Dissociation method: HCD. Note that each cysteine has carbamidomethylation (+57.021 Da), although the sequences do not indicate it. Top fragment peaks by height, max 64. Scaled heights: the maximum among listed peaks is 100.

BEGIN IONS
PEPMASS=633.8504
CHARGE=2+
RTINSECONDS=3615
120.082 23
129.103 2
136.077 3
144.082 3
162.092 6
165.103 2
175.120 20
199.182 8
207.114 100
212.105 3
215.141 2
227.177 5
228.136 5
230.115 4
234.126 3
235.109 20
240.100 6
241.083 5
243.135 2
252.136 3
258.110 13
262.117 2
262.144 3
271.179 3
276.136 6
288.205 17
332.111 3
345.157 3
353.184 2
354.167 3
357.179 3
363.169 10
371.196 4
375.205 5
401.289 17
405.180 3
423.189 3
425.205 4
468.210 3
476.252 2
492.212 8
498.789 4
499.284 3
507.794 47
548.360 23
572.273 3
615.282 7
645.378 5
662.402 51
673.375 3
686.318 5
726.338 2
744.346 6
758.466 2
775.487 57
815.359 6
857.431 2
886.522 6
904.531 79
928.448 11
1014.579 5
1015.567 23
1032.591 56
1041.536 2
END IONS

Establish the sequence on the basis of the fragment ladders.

Precursor record: m/z 633.8504 | charge 2+ | neutral mass 1265.686 Da.

Take water plus a proton (19.018) as the start and read the y series from the C-terminus:
y1 175.120: +156.102 = R
y2 288.205: +113.085 = L/I
y3 401.289: +113.084 = L/I
y4 548.360: +147.071 = F
y5 662.402: +114.042 = N
y6 775.487: +113.085 = L/I
y7 904.531: +129.044 = E
y8 1032.591: +128.060 = Q
The whole peptide (MH+) lies 234.10 above the last y ion, matching tentatively A + Y, or F + S, or H + P, order unknown

Reading the b ions from the N-terminus, with a proton (1.007) as the start:
b2 235.109: +234.102 = tentatively A + Y, or F + S, or H + P, order unknown
b3 363.169: +128.060 = Q
b4 492.212: +129.043 = E

That gives {234.102}QELNFLLR; these steps do not settle the rest. L is written for L/I.

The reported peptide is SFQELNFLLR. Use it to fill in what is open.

SF accounts for the 234.102 gap (calc. 234.100).
Total: 1265.677 Da calculated, 1265.686 Da from the precursor.

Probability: 99%
Peak assignments: {"120.082": "immonium F", "175.120": "y1", "199.182": "int(LL-CO)", "207.114": "a2", "215.141": "int(EL-CO)", "227.177": "int(LL)", "228.136": "int(LN)", "230.115": "int(QE-CO)", "235.109": "b2", "240.100": "int(QE-H2O)", "243.135": "int(EL)", "258.110": "int(QE)", "271.179": "y2-NH3", "276.136": "int(FQ)", "288.205": "y2", "345.157": "b3-H2O", "353.184": "int(QEL-H2O)", "357.179": "int(ELN)", "363.169": "b3", "371.196": "int(QEL)", "375.205": "int(LNF)", "401.289": "y3", "405.180": "int(FQE)", "492.212": "b4", "507.794": "y8-H2O²⁺", "548.360": "y4", "645.378": "y5-NH3", "662.402": "y5", "758.466": "y6-NH3", "775.487": "y6", "886.522": "y7-H2O", "904.531": "y7", "1014.579": "y8-H2O", "1015.567": "y8-NH3", "1032.591": "y8"}